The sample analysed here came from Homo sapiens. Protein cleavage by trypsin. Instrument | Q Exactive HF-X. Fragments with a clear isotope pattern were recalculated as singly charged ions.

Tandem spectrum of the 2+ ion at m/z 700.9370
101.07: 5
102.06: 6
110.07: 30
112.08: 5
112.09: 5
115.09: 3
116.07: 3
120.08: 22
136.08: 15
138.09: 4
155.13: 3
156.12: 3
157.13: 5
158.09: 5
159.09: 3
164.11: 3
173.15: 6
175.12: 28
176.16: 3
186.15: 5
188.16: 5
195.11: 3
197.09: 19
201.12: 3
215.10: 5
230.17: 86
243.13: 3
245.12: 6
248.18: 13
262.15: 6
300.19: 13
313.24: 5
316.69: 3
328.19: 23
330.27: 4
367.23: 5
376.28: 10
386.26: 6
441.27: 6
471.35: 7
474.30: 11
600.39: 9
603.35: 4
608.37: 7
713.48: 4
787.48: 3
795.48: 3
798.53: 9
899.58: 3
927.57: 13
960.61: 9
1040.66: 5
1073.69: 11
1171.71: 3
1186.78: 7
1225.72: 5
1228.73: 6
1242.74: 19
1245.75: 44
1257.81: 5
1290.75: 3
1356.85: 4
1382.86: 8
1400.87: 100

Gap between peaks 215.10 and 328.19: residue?
The interval measures 113.09 and matches leucine or isoleucine (L/I), residue mass 113.08.

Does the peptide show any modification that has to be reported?
Yes. Modification list: acetylation on the N-terminus and a TMT 6/10/11-plex tag on K5.

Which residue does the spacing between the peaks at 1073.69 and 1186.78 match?
The difference is 113.09, which corresponds to leucine or isoleucine (L/I), residue mass 113.08.

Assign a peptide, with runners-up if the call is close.
[Acetyl]-TAIIK[TMT6plex]EIVSR
Probability: 0.99
Also possible: none in contention

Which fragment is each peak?
  102.06 Imm-E
  112.09 Imm-R-NH3
  116.07 a(1)
  158.09 y(1)-NH3
  175.12 y(1)
  197.09 b(2)-H2O
  215.10 b(2)
  230.17 cleaved tag
  245.12 y(2)-NH3
  262.15 y(2)
  300.19 a(3)
  328.19 b(3)
  441.27 b(4)
  474.30 y(4)
  600.39 int. IK[TMT6plex]E
  603.35 y(5)
  713.48 int. IIK[TMT6plex]E
  798.53 b(5)
  899.58 a(6)
  927.57 b(6)
  960.61 y(6)
  1040.66 b(7)
  1073.69 y(7)
  1186.78 y(8)
  1257.81 y(9)
  1400.87 parent

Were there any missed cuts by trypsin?
Total missed: 1 (after K5).

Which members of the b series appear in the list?
b2, b3, b4, b5, b6 and b7.